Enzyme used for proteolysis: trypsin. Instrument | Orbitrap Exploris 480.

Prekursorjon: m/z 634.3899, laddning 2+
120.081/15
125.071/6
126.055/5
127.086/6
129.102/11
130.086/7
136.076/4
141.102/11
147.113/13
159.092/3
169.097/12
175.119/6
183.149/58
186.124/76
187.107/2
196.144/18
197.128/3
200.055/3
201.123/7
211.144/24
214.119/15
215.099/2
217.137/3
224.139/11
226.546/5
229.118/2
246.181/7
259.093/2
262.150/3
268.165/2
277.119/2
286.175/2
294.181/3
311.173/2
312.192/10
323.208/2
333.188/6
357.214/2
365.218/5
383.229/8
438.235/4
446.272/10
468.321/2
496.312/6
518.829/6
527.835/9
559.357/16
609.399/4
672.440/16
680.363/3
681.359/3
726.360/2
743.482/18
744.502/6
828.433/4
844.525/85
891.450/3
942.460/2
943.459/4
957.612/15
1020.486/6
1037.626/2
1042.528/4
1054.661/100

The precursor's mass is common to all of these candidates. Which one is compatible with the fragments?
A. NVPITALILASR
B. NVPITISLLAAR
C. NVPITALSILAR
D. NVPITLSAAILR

NVPITALILASR, option A.

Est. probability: 0.99
Annotated peaks:
  175.119 y1
  262.150 y2
  333.188 y3
  446.272 y4
  559.357 y5
  672.440 y6
  743.482 y7
  844.525 y8
  957.612 y9
  1054.661 y10
  527.835 y10^2+
  214.119 b2
  311.173 b3
  1037.626 y10-NH3
  518.829 y10-H2O^2+
  186.124 a2
  183.149 int. PI-CO
  197.128 int. VP
  211.144 int. PI
  268.165 int. ITA-H2O
  286.175 int. ITA
  294.181 int. PIT-H2O
  312.192 int. PIT
  383.229 int. PITA
  496.312 int. PITAL
  609.399 int. PITALI